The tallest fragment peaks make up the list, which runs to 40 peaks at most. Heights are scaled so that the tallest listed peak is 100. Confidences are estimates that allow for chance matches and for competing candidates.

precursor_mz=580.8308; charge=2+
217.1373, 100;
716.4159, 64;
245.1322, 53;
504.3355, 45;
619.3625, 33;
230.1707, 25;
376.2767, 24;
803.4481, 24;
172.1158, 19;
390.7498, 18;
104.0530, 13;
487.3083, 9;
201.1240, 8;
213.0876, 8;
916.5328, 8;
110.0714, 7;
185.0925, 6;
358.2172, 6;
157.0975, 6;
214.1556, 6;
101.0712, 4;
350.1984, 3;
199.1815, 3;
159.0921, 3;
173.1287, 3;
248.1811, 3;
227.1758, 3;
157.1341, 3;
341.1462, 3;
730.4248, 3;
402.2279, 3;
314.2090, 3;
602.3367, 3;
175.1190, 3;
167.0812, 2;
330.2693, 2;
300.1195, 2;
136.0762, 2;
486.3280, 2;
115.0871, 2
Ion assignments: 101.07: imm(Q), 104.05: imm(M), 157.10: int SP-CO, 167.08: int SP-H2O, 173.13: int LS-CO, 185.09: int SP, 199.18: int LL-CO, 201.12: int LS, 213.09: int PD, 217.14: a2+, 227.18: int LL, 230.17: tag ion, 245.13: b2+, 300.12: int SPD, 314.21: int LLS, 341.15: int PDQ, 350.20: y4-NH3++, 358.22: b3+, 376.28: y1+, 402.23: y5++, 486.33: y2-H2O+, 487.31: y2-NH3+, 504.34: y2+, 602.34: y3-NH3+, 619.36: y3+, 716.42: y4+, 803.45: y5+, 916.53: y6+
Proposed peptides:
  MLLSPDQK(+229.16), 99%
Calculated mass: 1159.6474 Da
Explained intensity: 87%
Source protein: Hepatic and glial cell adhesion molecule (Hepacam, Q640R3)
Residues: 193-200
Protein's organism: Mus musculus
Residues the ladder does not order: M1-L2

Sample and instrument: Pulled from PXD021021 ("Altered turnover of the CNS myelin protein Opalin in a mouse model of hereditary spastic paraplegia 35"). The specimen is from Mus musculus. The proteins had been digested by trypsin. Data acquired on LTQ Orbitrap Velos. Note that fragments of known charge are reported as if singly charged.